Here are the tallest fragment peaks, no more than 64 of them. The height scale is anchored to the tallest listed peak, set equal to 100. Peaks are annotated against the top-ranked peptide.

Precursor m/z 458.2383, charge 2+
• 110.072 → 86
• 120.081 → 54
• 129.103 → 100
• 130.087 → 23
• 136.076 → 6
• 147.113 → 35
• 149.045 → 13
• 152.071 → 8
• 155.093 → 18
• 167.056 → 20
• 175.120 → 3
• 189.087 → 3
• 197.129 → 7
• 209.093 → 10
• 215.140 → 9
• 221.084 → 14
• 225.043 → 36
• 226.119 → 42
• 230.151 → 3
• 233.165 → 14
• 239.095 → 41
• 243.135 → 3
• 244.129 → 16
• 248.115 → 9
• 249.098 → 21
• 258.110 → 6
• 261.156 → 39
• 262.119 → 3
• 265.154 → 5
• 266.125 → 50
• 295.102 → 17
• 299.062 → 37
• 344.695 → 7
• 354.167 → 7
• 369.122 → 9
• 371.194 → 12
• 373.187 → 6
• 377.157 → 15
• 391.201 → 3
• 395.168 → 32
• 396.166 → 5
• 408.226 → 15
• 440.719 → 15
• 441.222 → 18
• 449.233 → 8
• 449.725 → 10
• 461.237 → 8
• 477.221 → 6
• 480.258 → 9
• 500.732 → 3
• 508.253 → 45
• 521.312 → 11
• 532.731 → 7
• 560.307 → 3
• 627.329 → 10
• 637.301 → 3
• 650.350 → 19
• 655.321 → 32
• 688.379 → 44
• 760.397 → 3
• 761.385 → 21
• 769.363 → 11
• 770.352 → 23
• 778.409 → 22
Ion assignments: 147.113 y1 +K, 261.156 y2 +N, 408.226 y3 +F, 521.312 y4 +L, 650.350 y5 +E, 778.409 y6 +Q, 266.125 b2 +HQ, 395.168 b3 +E, 508.253 b4 +L, 655.321 b5 +F, 769.363 b6 +N, 129.103 y1-H2O, 130.087 y1-NH3, 244.129 y2-NH3, 391.201 y3-NH3, 760.397 y6-H2O, 761.385 y6-NH3, 248.115 b2-H2O, 249.098 b2-NH3, 377.157 b3-H2O, 480.258 a4, 627.329 a5, 449.233 precursor-H2O^2+, 449.725 precursor-NH3^2+, 215.140 int. EL-CO, 243.135 int. EL, 258.110 int. QE, 262.119 int. FN, 371.194 int. QEL, 110.072 imm(H), 120.081 imm(F)
Likeliest peptide: HQELFNK (99%)
Elemental formula: C41H62N12O12; Theoretical neutral mass: 914.4610 Da; Precursor mass error: +1.1 ppm; Matched intensity: 61%; Cleavages seen: 6 of 6; Source protein: Cyclin-dependent kinase-like 2 (CDKL2, Q92772); Observed mass: 914.462 Da; Order not fixed by the main ion series: none

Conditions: Sample from Homo sapiens. The peptides come from proteins digested with trypsin. Fragmentation | HCD.